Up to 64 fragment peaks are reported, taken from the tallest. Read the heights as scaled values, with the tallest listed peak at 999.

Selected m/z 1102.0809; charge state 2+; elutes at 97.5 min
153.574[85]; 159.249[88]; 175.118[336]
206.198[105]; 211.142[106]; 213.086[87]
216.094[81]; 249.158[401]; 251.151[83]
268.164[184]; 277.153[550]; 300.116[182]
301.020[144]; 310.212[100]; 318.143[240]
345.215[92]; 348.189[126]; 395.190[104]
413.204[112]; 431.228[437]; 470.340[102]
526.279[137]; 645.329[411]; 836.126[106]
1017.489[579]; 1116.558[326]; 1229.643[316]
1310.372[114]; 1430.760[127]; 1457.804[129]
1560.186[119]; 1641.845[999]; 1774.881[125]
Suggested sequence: LYATLPDSLLVGVTDQNLDR
Assignment confidence: fairly confident, 90%
PTMs: none
Calculated mass: 2202.1532 Da
Cleavages seen: 8 of 19
Source protein: Putative Oxidoreductase, Gfo/Idh/MocA family (NITMOv2_3534, A0A0K2GG66)
Protein positions: 21-40
Protein's organism: Nitrospira moscoviensis
Neutral mass: 2202.147 Da
Assigned peaks:
  1641.845 y15
  1017.489 y9
  277.153 b2
  431.228 b4-H2O
  645.329 y5
  249.158 a2
  175.118 y1
  1116.558 y10
  1229.643 y11
  300.116 internal PDS
  348.189 b3
  413.204 internal LPDS
  211.142 internal LP
  213.086 internal PD

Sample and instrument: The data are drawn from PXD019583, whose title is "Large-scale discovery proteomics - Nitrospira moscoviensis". Species: Nitrospira moscoviensis. Conditions of this sample: run type: fraction series; strain: M-1; genome: NZ_CP011801.1; material: cells; medium: NOB mineral salts medium with nitrite; setting: membrane bioreactor, steady state; extract: soluble protein fraction, high pH reversed-phase fractionated; fraction: high pH fraction 6. The sample was digested using trypsin. Data were collected on Q Exactive.